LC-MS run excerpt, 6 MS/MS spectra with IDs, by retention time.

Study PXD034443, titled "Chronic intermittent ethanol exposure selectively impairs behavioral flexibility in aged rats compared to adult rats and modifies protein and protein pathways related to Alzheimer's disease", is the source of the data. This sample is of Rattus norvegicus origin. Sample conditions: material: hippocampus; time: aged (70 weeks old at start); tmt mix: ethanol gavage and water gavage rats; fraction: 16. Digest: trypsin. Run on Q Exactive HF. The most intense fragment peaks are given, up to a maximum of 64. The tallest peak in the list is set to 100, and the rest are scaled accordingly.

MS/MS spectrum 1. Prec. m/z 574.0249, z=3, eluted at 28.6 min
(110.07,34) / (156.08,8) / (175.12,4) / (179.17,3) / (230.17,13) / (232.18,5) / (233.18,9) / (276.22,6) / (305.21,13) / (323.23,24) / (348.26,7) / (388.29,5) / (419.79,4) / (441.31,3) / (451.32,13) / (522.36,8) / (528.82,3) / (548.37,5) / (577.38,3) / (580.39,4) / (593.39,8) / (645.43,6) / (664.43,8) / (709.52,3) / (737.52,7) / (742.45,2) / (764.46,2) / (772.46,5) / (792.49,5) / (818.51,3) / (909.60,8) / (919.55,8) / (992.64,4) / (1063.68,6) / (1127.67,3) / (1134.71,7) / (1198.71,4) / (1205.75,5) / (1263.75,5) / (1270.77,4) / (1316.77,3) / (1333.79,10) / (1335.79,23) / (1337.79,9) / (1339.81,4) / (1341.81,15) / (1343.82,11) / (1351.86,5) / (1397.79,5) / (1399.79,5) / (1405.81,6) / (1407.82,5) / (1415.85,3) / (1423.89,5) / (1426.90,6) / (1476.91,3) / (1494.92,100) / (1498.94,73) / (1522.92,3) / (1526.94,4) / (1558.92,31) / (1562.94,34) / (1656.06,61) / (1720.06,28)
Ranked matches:
  [+304.2071]-K[+304.2071]TAM[+15.9949]AAAK[+304.2071] (90%)
PTMs: a TMTpro tag on the N-terminus, a TMTpro tag on K1, oxidation on M4 and a TMTpro tag on K8
Precursor mass error: -0.3 ppm
Residues the ladder does not order: none
Peak identities:
1720.06  prec
451.32  y(1)
305.21  whole tag
522.36  y(2)
909.60  b(3)
593.39  y(3)
664.43  y(4)
919.55  y(7)-CH4SO
1134.71  b(6)-CH4SO
737.52  b(1)
1063.68  b(5)-CH4SO
1205.75  b(7)-CH4SO
992.64  b(4)-CH4SO
1198.71  b(6)
419.79  b(2) 2+
528.82  b(4) 2+
818.51  y(6)-CH4SO
1127.67  b(5)
709.52  a(1)

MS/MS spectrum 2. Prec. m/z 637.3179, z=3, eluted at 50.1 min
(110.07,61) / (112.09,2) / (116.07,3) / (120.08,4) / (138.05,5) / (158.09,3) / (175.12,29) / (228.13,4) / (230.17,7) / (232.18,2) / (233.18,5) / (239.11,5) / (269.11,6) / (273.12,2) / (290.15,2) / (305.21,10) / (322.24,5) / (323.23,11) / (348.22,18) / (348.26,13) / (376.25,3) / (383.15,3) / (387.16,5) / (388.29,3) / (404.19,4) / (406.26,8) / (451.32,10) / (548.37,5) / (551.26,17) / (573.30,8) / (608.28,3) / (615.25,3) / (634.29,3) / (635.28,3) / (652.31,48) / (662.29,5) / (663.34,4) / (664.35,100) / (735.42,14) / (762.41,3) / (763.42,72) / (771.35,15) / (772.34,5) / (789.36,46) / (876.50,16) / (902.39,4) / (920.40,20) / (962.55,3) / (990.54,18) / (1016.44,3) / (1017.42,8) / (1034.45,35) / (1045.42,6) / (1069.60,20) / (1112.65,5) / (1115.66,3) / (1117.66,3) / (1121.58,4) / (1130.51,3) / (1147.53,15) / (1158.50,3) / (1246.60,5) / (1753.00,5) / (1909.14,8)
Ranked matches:
  [+304.2071]-TEEVINMHTFNDR (99%)
PTMs: a TMTpro tag on the N-terminus
Precursor mass error: -0.3 ppm
Residues the ladder does not order: none
Peak identities:
664.35  b(3)
763.42  b(4)
110.07  imm H
652.31  y(5)
789.36  y(6)
1034.45  y(8)
175.12  y(1)
920.40  y(7)
990.54  b(6)
551.26  y(4)
876.50  b(5)
1147.53  y(9)
771.35  y(6)-H2O
735.42  a(4)
305.21  whole tag
406.26  b(1)
1017.42  y(8)-NH3
269.11  int MH
772.34  y(6)-NH3
1246.60  y(10)
387.16  y(3)-NH3
239.11  int HT
1121.58  b(7)
228.13  int IN
404.19  y(3)
120.08  imm F
902.39  y(7)-H2O
158.09  y(1)-NH3
1130.51  y(9)-NH3
962.55  a(6)
634.29  y(5)-H2O
383.15  int NMH
1016.44  y(8)-H2O
635.28  y(5)-NH3
273.12  y(2)-NH3
112.09  imm R-NH3
290.15  y(2)

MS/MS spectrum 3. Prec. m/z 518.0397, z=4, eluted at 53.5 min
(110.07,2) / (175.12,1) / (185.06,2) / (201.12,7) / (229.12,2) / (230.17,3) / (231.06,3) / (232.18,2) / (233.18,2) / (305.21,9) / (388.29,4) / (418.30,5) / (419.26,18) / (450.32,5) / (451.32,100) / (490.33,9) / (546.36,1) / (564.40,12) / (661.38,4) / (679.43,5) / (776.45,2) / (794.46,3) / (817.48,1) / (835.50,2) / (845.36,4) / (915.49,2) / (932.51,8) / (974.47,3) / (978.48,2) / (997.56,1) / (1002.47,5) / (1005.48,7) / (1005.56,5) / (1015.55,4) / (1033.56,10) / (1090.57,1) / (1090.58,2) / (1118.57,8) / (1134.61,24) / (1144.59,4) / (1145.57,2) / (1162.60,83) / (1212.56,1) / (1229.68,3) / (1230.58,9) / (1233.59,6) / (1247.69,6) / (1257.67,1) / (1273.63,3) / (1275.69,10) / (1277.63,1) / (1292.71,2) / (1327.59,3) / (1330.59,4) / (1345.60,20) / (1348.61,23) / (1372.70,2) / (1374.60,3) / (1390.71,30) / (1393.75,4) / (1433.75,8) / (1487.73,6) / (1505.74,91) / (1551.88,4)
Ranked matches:
  [+304.2071]-LQDRDTEIDDLK[+304.2071] (99%)
PTMs: a TMTpro tag on the N-terminus and a TMTpro tag on K12
Precursor mass error: -0.0 ppm
Residues the ladder does not order: none
Peak identities:
451.32  y(1)
1505.74  b(10)
1162.60  b(7)
1390.71  b(9)
1134.61  a(7)
564.40  y(2)
1033.56  b(6)
1275.69  b(8)
305.21  whole tag
932.51  b(5)
201.12  int ID-CO
1487.73  b(10)-H2O
1247.69  a(8)
1005.56  a(6)
418.30  b(1)
679.43  y(3)
1144.59  b(7)-H2O
661.38  b(3)
1015.55  b(6)-H2O
231.06  int DD
794.46  y(4)
1372.70  b(9)-H2O
915.49  b(5)-NH3
229.12  int ID
776.45  y(4)-H2O
1145.57  b(7)-NH3
546.36  b(2)
1257.67  b(8)-H2O
817.48  b(4)

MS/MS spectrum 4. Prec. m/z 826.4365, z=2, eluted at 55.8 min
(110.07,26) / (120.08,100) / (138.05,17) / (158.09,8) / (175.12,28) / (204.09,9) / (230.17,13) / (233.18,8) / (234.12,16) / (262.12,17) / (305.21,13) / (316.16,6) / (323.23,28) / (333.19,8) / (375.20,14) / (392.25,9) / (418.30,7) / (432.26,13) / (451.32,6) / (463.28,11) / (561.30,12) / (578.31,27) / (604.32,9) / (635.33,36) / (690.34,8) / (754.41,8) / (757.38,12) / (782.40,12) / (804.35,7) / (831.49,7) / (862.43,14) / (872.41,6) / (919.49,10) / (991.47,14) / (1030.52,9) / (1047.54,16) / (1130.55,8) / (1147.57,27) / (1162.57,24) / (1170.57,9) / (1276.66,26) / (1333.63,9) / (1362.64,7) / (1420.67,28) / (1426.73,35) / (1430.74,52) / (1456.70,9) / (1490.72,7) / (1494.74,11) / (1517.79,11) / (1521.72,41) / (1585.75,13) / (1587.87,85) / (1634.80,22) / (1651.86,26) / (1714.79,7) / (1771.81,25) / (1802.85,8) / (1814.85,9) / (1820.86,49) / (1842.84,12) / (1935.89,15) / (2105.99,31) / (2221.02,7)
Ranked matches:
  [+304.2071]-LANIDEEM[+15.9949]LQR (90%)
PTMs: a TMTpro tag on the N-terminus and oxidation on M8
Precursor mass error: +0.8 ppm
Residues the ladder does not order: A2-D5, E6-Q10
Peak identities:
175.12  y(1)
1651.86  prec
305.21  whole tag
757.38  y(6)-CH4SO
1170.57  y(10)-CH4SO
158.09  y(1)-NH3
418.30  b(1)
831.49  b(5)
804.35  y(6)-NH3
872.41  y(7)-CH4SO

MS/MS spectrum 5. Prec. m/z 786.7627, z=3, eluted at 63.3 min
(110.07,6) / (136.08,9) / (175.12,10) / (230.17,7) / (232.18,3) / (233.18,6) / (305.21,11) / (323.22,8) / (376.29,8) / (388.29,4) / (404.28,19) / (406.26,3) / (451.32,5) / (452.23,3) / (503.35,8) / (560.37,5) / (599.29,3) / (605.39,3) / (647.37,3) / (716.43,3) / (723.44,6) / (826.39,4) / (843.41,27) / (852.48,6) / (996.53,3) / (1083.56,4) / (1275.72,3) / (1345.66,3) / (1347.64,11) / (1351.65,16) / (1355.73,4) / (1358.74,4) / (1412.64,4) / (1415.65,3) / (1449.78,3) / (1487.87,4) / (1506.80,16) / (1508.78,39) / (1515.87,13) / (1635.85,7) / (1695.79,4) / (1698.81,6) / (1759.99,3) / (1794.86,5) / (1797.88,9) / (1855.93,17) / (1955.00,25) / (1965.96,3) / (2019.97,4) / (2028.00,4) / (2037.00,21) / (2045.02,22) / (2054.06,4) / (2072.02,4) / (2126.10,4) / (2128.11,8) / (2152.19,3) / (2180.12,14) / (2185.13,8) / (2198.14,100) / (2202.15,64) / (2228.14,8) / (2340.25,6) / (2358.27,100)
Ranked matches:
  [+304.2071]-VVGYEGSSK[+304.2071]PFFYNR (99%)
PTMs: a TMTpro tag on the N-terminus and a TMTpro tag on K9
Precursor mass error: -0.1 ppm
Residues the ladder does not order: P10-F11, Y13-N14
Peak identities:
2358.27  prec
843.41  y(6)
1955.00  y(14)
404.28  b(1)
1855.93  y(13)
1506.80  y(10)
1515.87  b(9)
305.21  whole tag
175.12  y(1)
136.08  imm Y
503.35  b(2)
376.29  a(1)
1635.85  y(11)
852.48  b(5)
723.44  b(4)
560.37  b(3)
1083.56  b(8)
1487.87  a(9)
826.39  y(6)-NH3
452.23  y(3)
1449.78  y(9)
1275.72  y(7)
599.29  y(4)
996.53  b(7)
1759.99  b(11)

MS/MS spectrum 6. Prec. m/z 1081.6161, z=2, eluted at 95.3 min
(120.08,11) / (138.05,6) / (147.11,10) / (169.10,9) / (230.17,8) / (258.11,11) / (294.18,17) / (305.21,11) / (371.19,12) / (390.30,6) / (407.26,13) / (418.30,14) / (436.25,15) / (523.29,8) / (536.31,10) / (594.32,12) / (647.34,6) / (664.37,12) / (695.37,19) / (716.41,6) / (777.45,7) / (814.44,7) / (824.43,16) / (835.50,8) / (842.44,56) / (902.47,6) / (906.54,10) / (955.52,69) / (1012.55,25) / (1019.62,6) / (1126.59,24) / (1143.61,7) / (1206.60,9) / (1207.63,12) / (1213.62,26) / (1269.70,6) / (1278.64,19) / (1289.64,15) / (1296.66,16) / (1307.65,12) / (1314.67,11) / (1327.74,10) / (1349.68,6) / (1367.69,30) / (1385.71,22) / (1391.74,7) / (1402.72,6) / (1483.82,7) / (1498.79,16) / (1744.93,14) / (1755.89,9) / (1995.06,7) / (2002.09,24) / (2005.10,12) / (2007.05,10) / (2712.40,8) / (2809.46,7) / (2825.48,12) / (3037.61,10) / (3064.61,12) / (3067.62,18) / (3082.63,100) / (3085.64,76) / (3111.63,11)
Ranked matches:
  [+304.2071]-LGGFGVAIQLGESGLVAGGR (90%)
PTMs: a TMTpro tag on the N-terminus
Precursor mass error: -0.2 ppm
Residues the ladder does not order: G2-F4, G5-V6, Q9-L10, G11-E12, S13-R20
Peak identities:
1126.59  y(12)-NH3
418.30  b(1)
1744.93  y(19)
664.37  y(14) 2+
305.21  whole tag
120.08  imm F
906.54  b(7)
1327.74  y(14)
835.50  b(6)
1143.61  y(12)
1483.82  y(16)
1019.62  b(8)
390.30  a(1)
902.47  y(10)
716.41  y(8)